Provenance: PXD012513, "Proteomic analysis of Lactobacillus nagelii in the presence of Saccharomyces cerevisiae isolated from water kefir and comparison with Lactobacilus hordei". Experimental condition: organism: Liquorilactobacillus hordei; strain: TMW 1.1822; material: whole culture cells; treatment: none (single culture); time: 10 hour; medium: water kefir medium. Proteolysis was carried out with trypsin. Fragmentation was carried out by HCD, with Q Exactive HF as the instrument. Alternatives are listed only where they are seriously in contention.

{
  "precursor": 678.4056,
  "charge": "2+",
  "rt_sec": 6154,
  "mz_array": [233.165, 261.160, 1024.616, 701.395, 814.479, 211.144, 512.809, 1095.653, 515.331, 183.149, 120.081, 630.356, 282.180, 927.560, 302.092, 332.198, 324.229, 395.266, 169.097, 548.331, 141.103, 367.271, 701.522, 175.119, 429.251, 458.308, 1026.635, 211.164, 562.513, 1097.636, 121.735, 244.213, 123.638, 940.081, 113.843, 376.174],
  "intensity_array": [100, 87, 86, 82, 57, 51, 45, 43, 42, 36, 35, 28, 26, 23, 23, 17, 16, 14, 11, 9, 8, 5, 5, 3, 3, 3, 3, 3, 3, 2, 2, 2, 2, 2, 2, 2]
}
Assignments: Imm-F 120.081; internal-AP-CO 141.103; internal-AP 169.097; y1+ 175.119; internal-PL-CO 183.149; internal-PL 211.144; a2+ 233.165; b2+ 261.160; internal-IAP 282.180; internal-PLI 324.229; b3+ 332.198; internal-IAPL 395.266; b4+ 429.251; y4+ 458.308; y10++ 512.809; y5+ 515.331; y11++ 548.331; y6+ 630.356; y7+ 701.395; y8+ 814.479; y9+ 927.560; y10+ 1024.616; y11+ 1095.653
Likeliest peptide: FIAPLIADGIVAR (firm)
Molecular formula: C64H106N16O16 | Theoretical neutral mass: 1354.7973 Da | Intensity explained: 94% | Cleavages seen: 9 of 12 | Protein's organism: Liquorilactobacillus hordei | Precursor neutral mass: 1354.797 Da | Order not fixed by the main ion series: F1-I2, I10-A12